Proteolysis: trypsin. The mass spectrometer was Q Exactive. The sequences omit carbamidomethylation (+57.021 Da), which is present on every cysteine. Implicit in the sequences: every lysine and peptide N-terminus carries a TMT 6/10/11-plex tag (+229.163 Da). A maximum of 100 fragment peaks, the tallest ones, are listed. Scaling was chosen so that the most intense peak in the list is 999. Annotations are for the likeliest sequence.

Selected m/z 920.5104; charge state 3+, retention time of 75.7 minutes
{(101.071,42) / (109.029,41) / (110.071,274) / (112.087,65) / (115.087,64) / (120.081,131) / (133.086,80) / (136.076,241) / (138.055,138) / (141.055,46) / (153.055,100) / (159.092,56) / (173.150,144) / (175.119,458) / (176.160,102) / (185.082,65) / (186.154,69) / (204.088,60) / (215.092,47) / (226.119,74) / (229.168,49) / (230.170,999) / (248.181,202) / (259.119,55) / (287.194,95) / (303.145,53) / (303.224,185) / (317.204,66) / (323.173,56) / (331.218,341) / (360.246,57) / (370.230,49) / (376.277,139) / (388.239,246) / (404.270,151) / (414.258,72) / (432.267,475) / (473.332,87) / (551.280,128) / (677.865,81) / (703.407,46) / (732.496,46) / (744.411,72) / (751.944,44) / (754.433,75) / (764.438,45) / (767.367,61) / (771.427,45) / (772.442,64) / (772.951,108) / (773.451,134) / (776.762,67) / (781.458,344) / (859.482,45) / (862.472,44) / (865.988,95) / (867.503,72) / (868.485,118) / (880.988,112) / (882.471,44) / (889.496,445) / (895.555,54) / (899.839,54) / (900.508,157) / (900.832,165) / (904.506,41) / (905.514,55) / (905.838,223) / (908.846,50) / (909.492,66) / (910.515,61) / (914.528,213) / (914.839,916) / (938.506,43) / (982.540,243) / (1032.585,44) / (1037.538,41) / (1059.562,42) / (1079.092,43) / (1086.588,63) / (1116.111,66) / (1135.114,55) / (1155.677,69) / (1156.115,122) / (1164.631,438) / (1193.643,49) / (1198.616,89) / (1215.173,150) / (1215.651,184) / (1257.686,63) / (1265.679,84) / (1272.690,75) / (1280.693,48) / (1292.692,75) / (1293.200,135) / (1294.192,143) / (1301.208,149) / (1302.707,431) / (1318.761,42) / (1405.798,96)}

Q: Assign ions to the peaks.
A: 101.071 imm Q; 112.087 imm R-NH3; 120.081 imm F; 136.076 imm Y; 175.119 y1; 226.119 int PQ; 230.170 cleaved tag; 303.224 a1; 323.173 int PPQ; 331.218 b1; 404.270 a2; 414.258 b2-H2O; 432.267 b2; 551.280 int PPQLD; 677.865 b10^2; 703.407 y9^2; 732.496 y4; 744.411 y16^3; 754.433 b5; 772.442 y10-H2O^2; 772.951 y10-NH3^2; 773.451 y10-NH3^2 M+1; 776.762 y17^3; 781.458 y10^2; 867.503 b6; 880.988 y12-NH3^2; 889.496 y12^2; 895.555 y5; 914.839 precursor-NH3^3; 938.506 y13-NH3^2; 982.540 b7; 1116.111 y16^2; 1156.115 y17-NH3^2; 1164.631 y17^2; 1198.616 b9; 1215.173 y18^2; 1293.200 b18^2; 1318.761 y8; 1405.798 y9

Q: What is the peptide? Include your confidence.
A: TTPPQLDTDRSYFLYSKLR
Certainty: high
Next best: none